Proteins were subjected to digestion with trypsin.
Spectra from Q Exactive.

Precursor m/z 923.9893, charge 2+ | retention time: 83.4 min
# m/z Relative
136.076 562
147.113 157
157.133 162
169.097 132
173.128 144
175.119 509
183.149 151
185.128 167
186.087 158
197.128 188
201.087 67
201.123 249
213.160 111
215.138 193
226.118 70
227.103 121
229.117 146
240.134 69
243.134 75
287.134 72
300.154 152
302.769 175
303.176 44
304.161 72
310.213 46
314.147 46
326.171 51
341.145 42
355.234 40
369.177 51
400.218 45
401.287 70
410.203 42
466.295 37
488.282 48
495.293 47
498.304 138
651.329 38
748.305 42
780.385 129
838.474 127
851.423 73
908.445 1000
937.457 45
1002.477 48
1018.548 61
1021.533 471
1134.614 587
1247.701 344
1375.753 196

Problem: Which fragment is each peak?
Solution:
y1 +R 175.119
y2 +E 304.161
y4 +AL 488.282
y6 +YQ[Deamidated] 780.385
y7 +A 851.423
y8 +G 908.445
y9 +I 1021.533
y10 +L 1134.614
y11 +L 1247.701
y12 +Q 1375.753
b2 +GQ 186.087
b3 +T 287.134
y3-NH3 400.218
int. AL-CO 157.133
int. AL 185.128
int. Q[Deamidated]A 201.087
int. LE-CO 215.138
int. LE 243.134
int. GQQ 314.147
int. QLL 355.234
imm. Y 136.076

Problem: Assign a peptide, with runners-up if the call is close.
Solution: GQTGQQLLIGAYQ[Deamidated]ALER - secure

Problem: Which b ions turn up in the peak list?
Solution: b2 and b3.